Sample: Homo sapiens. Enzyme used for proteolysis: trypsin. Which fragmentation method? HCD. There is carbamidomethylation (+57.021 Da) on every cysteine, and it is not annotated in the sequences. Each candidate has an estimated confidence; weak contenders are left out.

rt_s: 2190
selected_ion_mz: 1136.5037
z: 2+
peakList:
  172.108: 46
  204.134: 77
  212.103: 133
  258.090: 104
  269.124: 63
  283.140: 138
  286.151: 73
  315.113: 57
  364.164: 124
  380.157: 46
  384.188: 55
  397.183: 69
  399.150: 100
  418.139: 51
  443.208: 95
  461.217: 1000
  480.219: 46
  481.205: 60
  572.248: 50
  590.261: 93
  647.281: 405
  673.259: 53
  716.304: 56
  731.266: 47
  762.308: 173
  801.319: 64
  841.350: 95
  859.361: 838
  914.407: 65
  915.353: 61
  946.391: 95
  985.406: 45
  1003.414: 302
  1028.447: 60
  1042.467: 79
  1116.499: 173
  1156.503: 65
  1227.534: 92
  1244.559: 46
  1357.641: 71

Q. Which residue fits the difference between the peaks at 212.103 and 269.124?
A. That is a gap of 57.021, so it matches glycine (G) (residue mass 57.021).

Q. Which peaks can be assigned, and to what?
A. 204.134 is y2; 364.164 is y3; 461.217 is y4; 590.261 is y5; 647.281 is y6; 762.308 is y7; 859.361 is y8; 946.391 is y9; 1003.414 is y10; 1116.499 is y11; 1244.559 is y12; 1357.641 is y13; 212.103 is b2; 269.124 is b3; 397.183 is b4; 1028.447 is b9; 1156.503 is b10; 443.208 is y4-H2O; 572.248 is y5-H2O; 841.350 is y8-H2O; 985.406 is y10-H2O; 1227.534 is y12-NH3; 380.157 is b4-NH3; 480.219 is b5-H2O; 481.205 is b5-NH3; 258.090 is internal PC; 283.140 is internal PGQ; 315.113 is internal PCG; 384.188 is internal PGQT; 399.150 is internal PN[Deamidated]GE; 418.139 is internal CEQ; 673.259 is internal PGQTCE

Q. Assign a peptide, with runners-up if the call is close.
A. NPGQTCEQLQLGSPN[Deamidated]GEPCGK
Confidence: 99%

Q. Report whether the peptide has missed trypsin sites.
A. Zero.